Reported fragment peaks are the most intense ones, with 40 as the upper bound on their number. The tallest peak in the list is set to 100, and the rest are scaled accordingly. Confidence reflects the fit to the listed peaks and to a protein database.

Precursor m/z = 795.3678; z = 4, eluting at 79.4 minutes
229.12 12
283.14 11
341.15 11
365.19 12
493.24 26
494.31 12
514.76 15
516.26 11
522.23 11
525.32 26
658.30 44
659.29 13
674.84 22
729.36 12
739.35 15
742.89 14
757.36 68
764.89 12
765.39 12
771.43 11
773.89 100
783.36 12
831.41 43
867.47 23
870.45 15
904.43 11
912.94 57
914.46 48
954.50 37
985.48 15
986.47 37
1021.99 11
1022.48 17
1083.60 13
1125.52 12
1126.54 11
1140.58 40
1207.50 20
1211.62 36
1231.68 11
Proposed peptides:
1) YQHTGAVLDC[+47.9847]AFYDPTHAWSGGLDHQLK: very likely
PTMs: trioxidation on C10
Molecular formula: C141H200N38O45S
Precursor error: +5.4 ppm
Share of listed intensity explained: 76%
Source protein: Mitotic checkpoint protein BUB3 (BUB3, O43684)
Labelled peaks:
- y4, 525.32
- y8, 867.47
- y9 +S, 954.50
- y10 +W, 1140.58
- y11 +A, 1211.62
- y12++ +H, 674.84
- y14++ +PT, 773.89
- y14+++, 516.26
- y15++ +D, 831.41
- y16++ +Y, 912.94
- y17++ +F, 986.47
- y18++ +A, 1021.99
- b6, 658.30
- b7 +V, 757.36
- b8 +L, 870.45
- b9 +D, 985.48
- b9++, 493.24
- b11 +C[+47.9847]A, 1207.50
- y14-H2O++, 764.89
- y14-NH3++, 765.39
- y16-NH3++, 904.43
- b7-H2O, 739.35
- int. LD, 229.12
- y18++ 13C, 1022.48

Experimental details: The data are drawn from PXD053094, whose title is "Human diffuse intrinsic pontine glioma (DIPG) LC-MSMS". Taxonomy: Homo sapiens. Sample details: material: anti-Flag immunoprecipitate from whole-cell lysate; extract: Flag affinity pull-down, SDS-PAGE gel bands. Proteolytic enzyme: trypsin. Recorded with HCD fragmentation (instrument: Q Exactive HF).